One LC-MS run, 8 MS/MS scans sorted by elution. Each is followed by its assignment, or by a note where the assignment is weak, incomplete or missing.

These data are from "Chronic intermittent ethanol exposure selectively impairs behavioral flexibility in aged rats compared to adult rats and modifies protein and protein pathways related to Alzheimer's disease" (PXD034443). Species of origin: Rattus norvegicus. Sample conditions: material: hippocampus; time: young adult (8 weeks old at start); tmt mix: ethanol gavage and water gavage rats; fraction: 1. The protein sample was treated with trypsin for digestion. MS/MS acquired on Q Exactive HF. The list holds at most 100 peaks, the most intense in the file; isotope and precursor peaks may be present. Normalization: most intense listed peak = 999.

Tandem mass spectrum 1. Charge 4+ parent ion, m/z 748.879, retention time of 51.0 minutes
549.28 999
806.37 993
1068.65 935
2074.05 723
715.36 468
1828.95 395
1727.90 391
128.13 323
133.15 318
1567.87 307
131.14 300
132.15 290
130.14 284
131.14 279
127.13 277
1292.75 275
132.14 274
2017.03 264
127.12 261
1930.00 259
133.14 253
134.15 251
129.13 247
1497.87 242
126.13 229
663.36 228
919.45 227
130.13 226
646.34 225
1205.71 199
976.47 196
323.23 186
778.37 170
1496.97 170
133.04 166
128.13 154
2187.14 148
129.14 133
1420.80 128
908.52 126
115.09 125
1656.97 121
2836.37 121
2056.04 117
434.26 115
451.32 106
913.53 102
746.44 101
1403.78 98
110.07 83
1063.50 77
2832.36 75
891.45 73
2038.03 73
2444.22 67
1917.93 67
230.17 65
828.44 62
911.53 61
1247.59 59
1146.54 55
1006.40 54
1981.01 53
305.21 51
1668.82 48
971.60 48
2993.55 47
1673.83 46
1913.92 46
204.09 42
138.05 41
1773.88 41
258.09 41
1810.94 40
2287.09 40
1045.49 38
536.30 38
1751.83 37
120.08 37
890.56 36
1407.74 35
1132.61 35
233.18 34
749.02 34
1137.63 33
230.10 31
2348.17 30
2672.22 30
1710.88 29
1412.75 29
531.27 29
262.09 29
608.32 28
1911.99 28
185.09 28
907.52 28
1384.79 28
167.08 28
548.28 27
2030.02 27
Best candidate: not identified
Measured neutral mass: 2991.487 Da

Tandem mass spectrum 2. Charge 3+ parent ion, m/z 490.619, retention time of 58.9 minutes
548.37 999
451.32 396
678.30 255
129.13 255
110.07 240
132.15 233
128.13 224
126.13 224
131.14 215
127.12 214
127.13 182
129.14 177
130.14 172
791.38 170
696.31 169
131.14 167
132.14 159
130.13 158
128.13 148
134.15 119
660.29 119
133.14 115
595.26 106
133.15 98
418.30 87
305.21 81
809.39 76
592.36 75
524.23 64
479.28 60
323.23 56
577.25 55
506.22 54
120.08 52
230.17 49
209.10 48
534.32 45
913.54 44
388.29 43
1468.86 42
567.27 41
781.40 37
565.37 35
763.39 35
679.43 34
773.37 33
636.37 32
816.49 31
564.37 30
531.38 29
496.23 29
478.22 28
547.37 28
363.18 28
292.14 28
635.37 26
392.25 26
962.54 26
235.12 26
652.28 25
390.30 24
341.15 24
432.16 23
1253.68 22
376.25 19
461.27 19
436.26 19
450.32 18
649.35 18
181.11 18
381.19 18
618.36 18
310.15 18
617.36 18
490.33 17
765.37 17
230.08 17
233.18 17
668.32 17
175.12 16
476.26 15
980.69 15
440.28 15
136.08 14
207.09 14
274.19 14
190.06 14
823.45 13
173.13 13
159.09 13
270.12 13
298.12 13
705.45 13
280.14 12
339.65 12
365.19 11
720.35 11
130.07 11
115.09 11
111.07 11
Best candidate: not identified
Measured neutral mass: 1468.835 Da

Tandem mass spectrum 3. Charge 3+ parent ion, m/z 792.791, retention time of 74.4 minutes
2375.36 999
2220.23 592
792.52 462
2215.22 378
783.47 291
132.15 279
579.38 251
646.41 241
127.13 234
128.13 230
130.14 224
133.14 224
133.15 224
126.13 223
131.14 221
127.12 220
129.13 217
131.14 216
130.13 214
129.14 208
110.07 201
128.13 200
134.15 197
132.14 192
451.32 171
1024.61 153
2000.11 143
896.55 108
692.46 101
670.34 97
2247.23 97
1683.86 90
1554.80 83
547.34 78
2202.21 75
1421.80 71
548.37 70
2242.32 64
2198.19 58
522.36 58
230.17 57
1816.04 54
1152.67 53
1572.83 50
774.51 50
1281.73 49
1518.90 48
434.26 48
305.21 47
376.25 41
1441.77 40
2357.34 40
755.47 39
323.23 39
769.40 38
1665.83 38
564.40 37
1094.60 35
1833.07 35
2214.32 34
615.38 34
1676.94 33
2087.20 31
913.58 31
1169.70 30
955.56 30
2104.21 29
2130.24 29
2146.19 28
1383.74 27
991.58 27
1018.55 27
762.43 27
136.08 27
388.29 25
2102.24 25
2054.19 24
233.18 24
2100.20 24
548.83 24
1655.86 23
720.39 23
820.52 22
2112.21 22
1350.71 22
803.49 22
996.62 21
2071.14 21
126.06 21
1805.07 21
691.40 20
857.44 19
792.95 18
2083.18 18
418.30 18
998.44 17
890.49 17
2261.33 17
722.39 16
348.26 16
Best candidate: (+304.21)-APAAPSRPTIIRPAEPSLLD
Estimated probability: 0.60
Other candidates: n/a
Measured neutral mass: 2375.351 Da
Peak labels: 1421.80 y13; 376.25 b1; 615.38 b4; 955.56 b7; 1833.07 b15; 2130.24 b18; 1518.90 b12-NH3; 1816.04 b15-NH3; 2000.11 b17-NH3; 2112.21 b18-H2O; 348.26 a1; 1805.07 a15; 2102.24 a18; 305.21 cleaved tag; 126.13 reporter; 127.12 reporter; 127.13 reporter; 128.13 reporter; 128.13 reporter; 129.13 reporter; 129.14 reporter; 130.13 reporter; 130.14 reporter; 131.14 reporter; 131.14 reporter; 132.14 reporter; 132.15 reporter; 133.14 reporter; 133.15 reporter; 134.15 reporter

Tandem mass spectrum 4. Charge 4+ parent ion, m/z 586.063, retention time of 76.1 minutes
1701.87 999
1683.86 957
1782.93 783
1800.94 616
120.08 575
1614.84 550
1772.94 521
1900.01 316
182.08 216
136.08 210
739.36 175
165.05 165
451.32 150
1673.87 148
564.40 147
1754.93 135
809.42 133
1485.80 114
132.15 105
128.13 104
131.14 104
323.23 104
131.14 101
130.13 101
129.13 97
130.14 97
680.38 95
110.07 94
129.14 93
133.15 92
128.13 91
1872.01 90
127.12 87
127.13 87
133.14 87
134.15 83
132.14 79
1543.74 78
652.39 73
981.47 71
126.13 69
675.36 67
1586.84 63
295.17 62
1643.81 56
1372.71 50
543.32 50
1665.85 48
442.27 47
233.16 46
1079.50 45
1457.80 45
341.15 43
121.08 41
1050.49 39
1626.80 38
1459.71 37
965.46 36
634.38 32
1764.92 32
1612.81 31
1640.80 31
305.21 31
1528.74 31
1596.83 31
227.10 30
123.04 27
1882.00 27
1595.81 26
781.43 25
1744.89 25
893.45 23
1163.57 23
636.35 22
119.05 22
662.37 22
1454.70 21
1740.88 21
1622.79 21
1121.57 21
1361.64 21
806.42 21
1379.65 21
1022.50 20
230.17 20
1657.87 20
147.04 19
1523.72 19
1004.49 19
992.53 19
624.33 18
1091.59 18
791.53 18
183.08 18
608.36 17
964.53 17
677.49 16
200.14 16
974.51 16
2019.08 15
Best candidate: no reliable match
Measured neutral mass: 2340.223 Da

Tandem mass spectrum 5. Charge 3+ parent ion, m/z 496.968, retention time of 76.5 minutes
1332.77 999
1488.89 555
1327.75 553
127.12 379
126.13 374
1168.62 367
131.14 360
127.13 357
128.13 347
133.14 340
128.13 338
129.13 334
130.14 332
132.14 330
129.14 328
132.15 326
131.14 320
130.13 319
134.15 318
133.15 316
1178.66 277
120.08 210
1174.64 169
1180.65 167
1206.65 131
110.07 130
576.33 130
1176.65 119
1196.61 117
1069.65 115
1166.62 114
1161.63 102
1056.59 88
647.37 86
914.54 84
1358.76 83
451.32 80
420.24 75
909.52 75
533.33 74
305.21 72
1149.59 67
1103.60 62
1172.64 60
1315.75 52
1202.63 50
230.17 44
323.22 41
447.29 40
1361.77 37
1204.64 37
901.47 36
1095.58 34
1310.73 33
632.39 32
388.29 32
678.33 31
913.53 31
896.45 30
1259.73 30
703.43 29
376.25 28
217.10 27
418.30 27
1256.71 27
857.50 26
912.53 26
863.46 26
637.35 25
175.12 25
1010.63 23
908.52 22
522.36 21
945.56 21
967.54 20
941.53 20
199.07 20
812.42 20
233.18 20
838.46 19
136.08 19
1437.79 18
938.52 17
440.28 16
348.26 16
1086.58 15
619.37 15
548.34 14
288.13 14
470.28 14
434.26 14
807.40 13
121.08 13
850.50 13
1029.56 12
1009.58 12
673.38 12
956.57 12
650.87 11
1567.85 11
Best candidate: (+304.21)-DLGLFSTK(+304.21)
Estimated probability: 0.40
Other candidates: n/a
Measured neutral mass: 1487.882 Da
Peak labels: 451.32 y1; 956.57 y6; 1069.65 y7; 420.24 b1; 533.33 b2; 703.43 b4; 850.50 b5; 470.28 y6-NH3^2; 1488.89 parent; 120.08 imm(F); 305.21 cleaved tag; 126.13 reporter; 127.12 reporter; 127.13 reporter; 128.13 reporter; 128.13 reporter; 129.13 reporter; 129.14 reporter; 130.13 reporter; 130.14 reporter; 131.14 reporter; 131.14 reporter; 132.14 reporter; 132.15 reporter; 133.14 reporter; 133.15 reporter; 134.15 reporter; 121.08 imm(F) M+1

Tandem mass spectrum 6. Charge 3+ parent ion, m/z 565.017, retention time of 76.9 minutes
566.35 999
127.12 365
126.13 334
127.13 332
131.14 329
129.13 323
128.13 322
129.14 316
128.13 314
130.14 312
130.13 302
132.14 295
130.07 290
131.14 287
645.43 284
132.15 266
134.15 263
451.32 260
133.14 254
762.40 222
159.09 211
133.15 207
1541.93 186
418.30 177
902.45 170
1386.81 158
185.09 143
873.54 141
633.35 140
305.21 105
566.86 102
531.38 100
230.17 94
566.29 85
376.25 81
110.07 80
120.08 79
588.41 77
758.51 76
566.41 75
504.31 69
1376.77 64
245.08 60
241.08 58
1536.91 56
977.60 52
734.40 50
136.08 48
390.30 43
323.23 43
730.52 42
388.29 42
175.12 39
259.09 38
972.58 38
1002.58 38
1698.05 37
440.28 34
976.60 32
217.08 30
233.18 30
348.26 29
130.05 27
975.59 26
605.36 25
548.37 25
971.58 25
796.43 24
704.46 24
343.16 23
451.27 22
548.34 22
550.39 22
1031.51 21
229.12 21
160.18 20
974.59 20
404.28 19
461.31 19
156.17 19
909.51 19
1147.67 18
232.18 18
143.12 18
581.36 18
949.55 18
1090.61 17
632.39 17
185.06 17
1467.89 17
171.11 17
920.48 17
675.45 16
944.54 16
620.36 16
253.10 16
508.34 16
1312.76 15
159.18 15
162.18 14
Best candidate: none found
Measured neutral mass: 1692.029 Da

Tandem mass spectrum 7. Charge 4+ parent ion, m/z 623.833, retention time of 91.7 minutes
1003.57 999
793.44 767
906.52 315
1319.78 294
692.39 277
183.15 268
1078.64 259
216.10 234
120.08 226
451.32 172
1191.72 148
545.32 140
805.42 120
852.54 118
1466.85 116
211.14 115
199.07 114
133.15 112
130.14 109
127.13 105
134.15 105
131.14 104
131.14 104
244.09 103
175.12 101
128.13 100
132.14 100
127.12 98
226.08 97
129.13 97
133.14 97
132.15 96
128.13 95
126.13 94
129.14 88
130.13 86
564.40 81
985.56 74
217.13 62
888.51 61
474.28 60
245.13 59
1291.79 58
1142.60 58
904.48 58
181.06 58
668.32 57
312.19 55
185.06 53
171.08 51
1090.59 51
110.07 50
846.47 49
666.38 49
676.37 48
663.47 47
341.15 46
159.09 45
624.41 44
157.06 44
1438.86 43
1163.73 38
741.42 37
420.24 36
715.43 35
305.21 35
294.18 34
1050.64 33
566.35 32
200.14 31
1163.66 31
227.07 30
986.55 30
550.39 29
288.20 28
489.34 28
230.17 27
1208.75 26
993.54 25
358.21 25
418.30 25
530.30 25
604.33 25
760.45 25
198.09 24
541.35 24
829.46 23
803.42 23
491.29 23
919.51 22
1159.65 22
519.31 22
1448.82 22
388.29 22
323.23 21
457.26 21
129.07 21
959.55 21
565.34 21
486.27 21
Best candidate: no reliable match
Measured neutral mass: 2491.303 Da

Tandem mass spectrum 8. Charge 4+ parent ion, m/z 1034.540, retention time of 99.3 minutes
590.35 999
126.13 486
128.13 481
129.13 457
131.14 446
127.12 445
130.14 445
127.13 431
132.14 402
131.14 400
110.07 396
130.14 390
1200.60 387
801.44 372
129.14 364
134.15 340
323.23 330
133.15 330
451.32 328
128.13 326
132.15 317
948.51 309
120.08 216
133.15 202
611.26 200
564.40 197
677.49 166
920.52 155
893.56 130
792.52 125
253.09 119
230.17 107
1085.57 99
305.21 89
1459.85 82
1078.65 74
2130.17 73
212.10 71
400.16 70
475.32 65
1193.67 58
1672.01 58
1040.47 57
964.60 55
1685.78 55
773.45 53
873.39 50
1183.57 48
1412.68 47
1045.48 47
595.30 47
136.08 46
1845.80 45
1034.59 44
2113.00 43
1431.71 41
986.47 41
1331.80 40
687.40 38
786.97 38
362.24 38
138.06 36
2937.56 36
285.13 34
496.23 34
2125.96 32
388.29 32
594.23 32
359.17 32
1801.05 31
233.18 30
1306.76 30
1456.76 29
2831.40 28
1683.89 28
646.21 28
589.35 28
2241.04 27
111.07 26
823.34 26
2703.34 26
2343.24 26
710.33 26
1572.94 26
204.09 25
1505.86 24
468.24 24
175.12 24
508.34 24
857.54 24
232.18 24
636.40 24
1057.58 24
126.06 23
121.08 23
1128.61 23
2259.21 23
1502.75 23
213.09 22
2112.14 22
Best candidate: none found
Measured neutral mass: 4134.131 Da